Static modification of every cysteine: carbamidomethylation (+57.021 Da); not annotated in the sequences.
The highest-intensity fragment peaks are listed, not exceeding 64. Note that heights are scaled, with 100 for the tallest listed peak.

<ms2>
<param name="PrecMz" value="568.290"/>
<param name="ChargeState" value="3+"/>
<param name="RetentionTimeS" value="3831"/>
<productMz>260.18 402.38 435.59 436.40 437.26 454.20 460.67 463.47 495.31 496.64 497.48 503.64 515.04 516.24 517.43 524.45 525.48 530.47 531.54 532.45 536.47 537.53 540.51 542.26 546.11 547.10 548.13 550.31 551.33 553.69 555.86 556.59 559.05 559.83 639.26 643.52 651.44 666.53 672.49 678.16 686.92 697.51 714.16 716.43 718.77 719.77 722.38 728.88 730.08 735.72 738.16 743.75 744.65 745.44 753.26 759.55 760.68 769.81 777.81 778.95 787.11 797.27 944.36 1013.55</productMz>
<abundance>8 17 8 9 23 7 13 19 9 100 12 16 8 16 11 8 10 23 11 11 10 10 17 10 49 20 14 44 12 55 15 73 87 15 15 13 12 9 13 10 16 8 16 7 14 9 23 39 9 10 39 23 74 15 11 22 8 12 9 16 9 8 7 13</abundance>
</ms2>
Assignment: VENGNEATESVK[Carbamyl]AAIK (fairly high)
Chemical formula: C70H119N21O28 | Intensity explained: 17% | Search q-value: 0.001 | From protein: Glyoxal reductase (yvgN, O32210) | Position in protein: 27-42 | Organism: Bacillus subtilis | Neutral mass: 1701.848 Da
Assignments:
m/z 738.16: y14++
m/z 722.38: b14++
m/z 759.55: y7
m/z 402.38: y4
m/z 686.92: b13++
m/z 516.24: b10++
m/z 778.95: b15++
m/z 672.49: y6
m/z 651.44: b12++
m/z 495.31: y9++
m/z 260.18: y2
m/z 797.27: b8-H2O
m/z 760.68: y7 13C
m/z 944.36: b9

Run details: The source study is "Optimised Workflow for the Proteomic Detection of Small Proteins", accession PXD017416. Species sampled: Bacillus subtilis subsp. subtilis str. 168. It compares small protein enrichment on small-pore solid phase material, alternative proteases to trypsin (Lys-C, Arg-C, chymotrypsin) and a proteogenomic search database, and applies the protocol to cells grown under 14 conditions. Sample conditions: strain: 168 trp+; material: cells; extract: Lys-C digest; method: LTQ Orbitrap Elite, CID. Protease for the digest: trypsin. Fragmentation method: CID. Fragment tolerance: 0.5 m/z.